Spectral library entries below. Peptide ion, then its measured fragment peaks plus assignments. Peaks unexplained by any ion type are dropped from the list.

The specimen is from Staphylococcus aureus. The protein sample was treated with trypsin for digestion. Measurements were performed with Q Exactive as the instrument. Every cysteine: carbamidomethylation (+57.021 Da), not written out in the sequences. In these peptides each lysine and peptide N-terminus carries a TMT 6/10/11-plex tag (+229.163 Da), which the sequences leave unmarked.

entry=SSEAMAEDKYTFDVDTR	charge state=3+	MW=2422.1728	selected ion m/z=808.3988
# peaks
[104.053,1.6] = imm(M)
[112.087,1.8] = imm(R-NH3)
[158.092,3.6] = y1-NH3
[175.119,10.3] = y1
[217.082,1.1] = SE internal
[230.170,17.8] = whole tag
[258.156,1.6] = y2-H2O
[259.140,5.0] = y2-NH3
[276.166,100.0] = y2
[289.207,2.1] = a1
[317.202,4.6] = b1
[374.167,1.3] = y3-NH3
[376.239,1.1] = a2
[391.193,1.3] = y3
[404.234,2.5] = b2
[490.262,11.4] = y4
[505.282,2.5] = a3
[533.276,8.3] = b3
[576.319,1.2] = a4
[604.314,8.7] = b4
[752.357,1.3] = y6
[806.392,4.1] = b6
[853.404,2.3] = y7
[935.434,3.3] = b7
[1016.467,1.8] = y8
[1050.460,10.1] = b8
[1373.725,8.9] = y9
[1407.719,4.8] = b9
[1488.751,1.7] = y10
[1542.786,2.2] = a10
[1570.781,3.8] = b10
[1653.818,1.3] = b11-H2O
[1671.831,2.5] = b11
[1688.836,1.1] = y12
[1790.902,1.0] = a12
[1818.898,1.3] = b12
[1890.911,1.2] = y14
[1933.925,13.1] = b13
[2032.996,1.5] = b14
[2130.007,1.2] = b15-H2O
[2148.021,14.8] = b15
ID confidence: very high

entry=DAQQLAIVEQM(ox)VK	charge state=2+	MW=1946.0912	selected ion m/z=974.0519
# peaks
[230.170,60.4] = whole tag
[345.197,40.0] = b1
[376.275,55.2] = y1
[388.239,12.9] = a2
[416.234,29.0] = b2
[475.344,25.0] = y2
[516.297,13.0] = a3
[544.293,46.3] = b3
[558.381,28.4] = y3-CH4SO
[622.378,6.3] = y3
[644.356,20.5] = a4
[672.351,79.2] = b4
[686.439,25.3] = y4-CH4SO
[750.437,6.9] = y4
[757.440,15.0] = y11-H2O++
[785.434,67.6] = b5
[815.482,34.8] = y5-CH4SO
[828.477,5.6] = a6
[856.471,100.0] = b6
[879.480,9.6] = y5
[914.550,47.3] = y6-CH4SO
[941.559,12.1] = a7
[969.556,69.1] = b7
[978.549,11.6] = y6
[1027.634,28.4] = y7-CH4SO
[1068.624,37.6] = b8
[1091.633,7.3] = y7
[1098.671,42.6] = y8-CH4SO
[1162.670,9.8] = y8
[1197.666,27.4] = b9
[1211.755,22.4] = y9-CH4SO
[1325.726,15.5] = b10
[1339.817,12.5] = y10-CH4SO
[1408.760,9.1] = b11-CH4SO
[1467.876,6.0] = y11-CH4SO
[1507.830,5.9] = b12-CH4SO
[1538.908,9.3] = y12-CH4SO
ID confidence: very high

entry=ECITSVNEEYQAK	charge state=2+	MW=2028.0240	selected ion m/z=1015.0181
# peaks
[101.071,5.3] = imm(Q)
[136.076,6.1] = imm(Y)
[230.170,100.0] = whole tag
[331.217,19.8] = a1
[359.212,41.4] = b1
[376.276,55.7] = y1
[447.312,46.2] = y2
[491.249,15.8] = a2
[519.243,57.2] = b2
[558.345,7.1] = y3-NH3
[575.371,24.6] = y3
[604.331,27.7] = a3
[632.330,31.3] = b3
[715.359,6.6] = b4-H2O
[733.374,29.0] = b4
[738.434,31.0] = y4
[792.410,6.5] = a5
[802.395,14.5] = b5-H2O
[820.406,30.8] = b5
[867.475,16.1] = y5
[891.475,6.5] = a6
[901.464,9.2] = b6-H2O
[919.474,20.1] = b6
[996.524,8.8] = y6
[1033.518,13.5] = b7
[1110.561,26.1] = y7
[1162.560,11.7] = b8
[1209.633,8.4] = y8
[1291.597,19.8] = b9
[1296.660,11.4] = y9
[1397.712,13.3] = y10
[1454.661,7.2] = b10
[1582.732,5.7] = b11
ID confidence: very high

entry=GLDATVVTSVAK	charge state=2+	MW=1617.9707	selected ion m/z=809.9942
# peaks
[230.170,100.0] = whole tag
[287.192,12.4] = b1
[372.280,9.7] = a2
[376.276,49.0] = y1
[400.276,8.9] = b2
[447.313,26.7] = y2
[515.303,61.2] = b3
[546.381,9.1] = y3
[586.340,14.7] = b4
[633.414,17.1] = y4
[659.393,4.2] = a5
[669.376,4.9] = b5-H2O
[687.387,27.7] = b5
[734.461,27.9] = y5
[768.446,6.3] = b6-H2O
[800.991,12.7] = precursor-H2O++
[833.531,21.6] = y6
[885.525,26.6] = b7
[932.598,10.9] = y7
[968.564,3.9] = b8-H2O
[986.574,8.6] = b8
[1033.649,9.4] = y8
[1055.596,8.6] = b9-H2O
[1073.604,7.5] = b9
[1104.683,22.5] = y9
[1154.663,11.6] = b10-H2O
[1172.677,5.8] = b10
[1219.713,7.2] = y10
[1243.709,9.3] = b11
ID confidence: very high